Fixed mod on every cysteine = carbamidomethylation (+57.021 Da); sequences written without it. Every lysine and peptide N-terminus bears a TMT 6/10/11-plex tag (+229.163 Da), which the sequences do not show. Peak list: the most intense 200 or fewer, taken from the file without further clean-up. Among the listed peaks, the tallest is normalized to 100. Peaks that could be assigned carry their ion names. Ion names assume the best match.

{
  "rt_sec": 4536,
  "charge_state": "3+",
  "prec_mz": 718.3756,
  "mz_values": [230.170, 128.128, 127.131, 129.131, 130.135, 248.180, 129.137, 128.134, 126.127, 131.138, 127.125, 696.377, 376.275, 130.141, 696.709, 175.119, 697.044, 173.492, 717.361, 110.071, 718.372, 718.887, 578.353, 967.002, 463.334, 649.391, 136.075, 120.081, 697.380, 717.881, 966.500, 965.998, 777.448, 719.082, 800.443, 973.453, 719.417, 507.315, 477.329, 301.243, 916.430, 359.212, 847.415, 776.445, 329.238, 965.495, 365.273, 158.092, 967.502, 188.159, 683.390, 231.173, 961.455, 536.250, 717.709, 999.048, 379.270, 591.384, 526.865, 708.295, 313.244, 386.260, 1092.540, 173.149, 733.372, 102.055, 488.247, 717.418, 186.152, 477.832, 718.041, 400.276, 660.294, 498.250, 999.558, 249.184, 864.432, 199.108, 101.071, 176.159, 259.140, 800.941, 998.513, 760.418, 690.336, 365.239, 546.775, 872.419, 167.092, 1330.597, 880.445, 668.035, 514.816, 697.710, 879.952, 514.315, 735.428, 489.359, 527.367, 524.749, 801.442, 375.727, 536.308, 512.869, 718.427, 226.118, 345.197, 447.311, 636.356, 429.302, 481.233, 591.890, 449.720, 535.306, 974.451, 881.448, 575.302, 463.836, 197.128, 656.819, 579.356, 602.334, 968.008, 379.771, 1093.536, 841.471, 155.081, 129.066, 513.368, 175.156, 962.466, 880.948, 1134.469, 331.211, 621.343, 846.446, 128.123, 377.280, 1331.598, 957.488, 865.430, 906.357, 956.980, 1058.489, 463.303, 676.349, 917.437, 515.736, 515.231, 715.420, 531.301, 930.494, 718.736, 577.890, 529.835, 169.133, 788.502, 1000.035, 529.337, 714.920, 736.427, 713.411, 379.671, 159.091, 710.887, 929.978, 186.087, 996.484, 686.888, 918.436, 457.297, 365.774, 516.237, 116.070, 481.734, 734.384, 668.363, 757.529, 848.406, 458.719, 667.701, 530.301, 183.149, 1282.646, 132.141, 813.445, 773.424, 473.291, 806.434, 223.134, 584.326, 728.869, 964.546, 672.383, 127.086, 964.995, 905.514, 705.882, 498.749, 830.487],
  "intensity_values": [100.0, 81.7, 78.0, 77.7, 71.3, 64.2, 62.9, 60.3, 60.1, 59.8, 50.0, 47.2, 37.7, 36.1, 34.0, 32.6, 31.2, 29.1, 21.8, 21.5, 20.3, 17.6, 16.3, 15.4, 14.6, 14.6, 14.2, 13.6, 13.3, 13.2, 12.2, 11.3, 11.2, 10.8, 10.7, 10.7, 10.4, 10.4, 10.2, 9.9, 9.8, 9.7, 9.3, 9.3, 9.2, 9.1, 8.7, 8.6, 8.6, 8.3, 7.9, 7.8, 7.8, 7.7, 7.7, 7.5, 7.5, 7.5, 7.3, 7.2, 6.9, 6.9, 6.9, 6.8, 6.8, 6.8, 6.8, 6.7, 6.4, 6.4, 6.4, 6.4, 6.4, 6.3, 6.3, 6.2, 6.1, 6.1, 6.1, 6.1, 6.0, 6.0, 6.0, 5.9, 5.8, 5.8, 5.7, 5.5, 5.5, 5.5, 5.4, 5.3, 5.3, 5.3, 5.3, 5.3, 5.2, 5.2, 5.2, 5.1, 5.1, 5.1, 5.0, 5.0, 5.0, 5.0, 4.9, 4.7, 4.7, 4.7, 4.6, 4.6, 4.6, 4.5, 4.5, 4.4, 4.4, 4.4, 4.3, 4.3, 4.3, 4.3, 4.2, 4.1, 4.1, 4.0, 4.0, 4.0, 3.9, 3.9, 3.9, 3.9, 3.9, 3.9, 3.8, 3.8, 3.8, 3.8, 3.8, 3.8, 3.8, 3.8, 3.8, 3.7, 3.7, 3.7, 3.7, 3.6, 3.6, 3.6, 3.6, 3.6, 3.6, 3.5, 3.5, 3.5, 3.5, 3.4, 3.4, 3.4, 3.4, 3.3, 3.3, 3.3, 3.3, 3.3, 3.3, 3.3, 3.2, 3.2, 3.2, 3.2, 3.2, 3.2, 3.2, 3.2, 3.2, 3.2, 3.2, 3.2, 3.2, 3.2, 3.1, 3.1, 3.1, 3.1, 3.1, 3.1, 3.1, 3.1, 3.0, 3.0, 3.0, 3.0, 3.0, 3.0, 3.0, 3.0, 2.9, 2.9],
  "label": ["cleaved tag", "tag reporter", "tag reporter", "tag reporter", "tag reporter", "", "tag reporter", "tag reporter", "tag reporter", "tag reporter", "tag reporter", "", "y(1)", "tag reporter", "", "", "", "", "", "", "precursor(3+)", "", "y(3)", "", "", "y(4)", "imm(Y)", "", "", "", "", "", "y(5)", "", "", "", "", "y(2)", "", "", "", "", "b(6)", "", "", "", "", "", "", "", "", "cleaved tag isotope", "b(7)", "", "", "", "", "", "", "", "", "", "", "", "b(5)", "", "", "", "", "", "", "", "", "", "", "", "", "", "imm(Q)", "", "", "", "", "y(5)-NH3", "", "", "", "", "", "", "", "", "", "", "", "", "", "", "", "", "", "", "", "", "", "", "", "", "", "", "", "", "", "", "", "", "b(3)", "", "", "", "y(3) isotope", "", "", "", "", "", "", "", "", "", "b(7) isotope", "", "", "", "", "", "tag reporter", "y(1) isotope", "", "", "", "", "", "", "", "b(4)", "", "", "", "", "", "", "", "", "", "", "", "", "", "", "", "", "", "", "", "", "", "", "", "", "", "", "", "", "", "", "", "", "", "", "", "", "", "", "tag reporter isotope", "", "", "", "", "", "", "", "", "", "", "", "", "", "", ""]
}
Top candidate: Q[Ammonia-loss]AYTGNNSSQIQAAMK
Reliability: 60%
Competing matches: QAYTGNN[Ammonia-loss]SSQIQAAMK, probability 10%
Same sequence; the site is what is uncertain.
Neutral mass: 2152.105 Da

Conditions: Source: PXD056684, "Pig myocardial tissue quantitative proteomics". The sample was prepared from Sus scrofa domesticus. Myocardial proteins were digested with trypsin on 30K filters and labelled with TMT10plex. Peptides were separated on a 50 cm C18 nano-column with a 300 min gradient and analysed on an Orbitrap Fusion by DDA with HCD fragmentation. Experimental condition: strain: Large White; material: myocardial tissue. The enzyme used for digestion was trypsin. Instrument: Orbitrap Fusion; fragmentation: HCD.